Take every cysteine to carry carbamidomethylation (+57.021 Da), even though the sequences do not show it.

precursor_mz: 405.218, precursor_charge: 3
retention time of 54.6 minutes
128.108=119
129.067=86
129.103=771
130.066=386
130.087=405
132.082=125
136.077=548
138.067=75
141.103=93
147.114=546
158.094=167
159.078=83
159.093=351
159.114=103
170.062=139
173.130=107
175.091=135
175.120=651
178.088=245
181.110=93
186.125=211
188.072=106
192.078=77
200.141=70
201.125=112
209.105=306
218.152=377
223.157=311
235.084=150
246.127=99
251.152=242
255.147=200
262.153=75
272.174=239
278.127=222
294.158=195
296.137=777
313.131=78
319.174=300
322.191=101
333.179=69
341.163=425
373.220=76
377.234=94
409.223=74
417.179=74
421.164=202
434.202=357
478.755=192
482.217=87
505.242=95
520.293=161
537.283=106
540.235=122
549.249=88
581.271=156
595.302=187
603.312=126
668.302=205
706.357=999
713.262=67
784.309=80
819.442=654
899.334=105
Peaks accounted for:
ion	m/z
y1	175.120
y2	272.174
y3	373.220
y4	520.293
y6	706.357
y7	819.442
y8^2	478.755
y1-NH3	158.094
y2-NH3	255.147
a2	159.114
internal SAH-H2O	278.127
internal SAH	296.137
internal AHI	322.191
internal SAHI	409.223
Best candidate: VSAHIGEFTPR, probability 0.99
Modified residues: none | Chemical formula: C54H84N16O16 | Backbone bonds with an ion: 7 of 10 | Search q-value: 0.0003 | Observed mass: 1212.632 Da

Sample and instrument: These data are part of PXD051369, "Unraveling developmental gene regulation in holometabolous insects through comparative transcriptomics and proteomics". Organism: Bombyx mori. Cleaved with trypsin. The measurements used Orbitrap Exploris 480 as the mass spectrometer and HCD for fragmentation.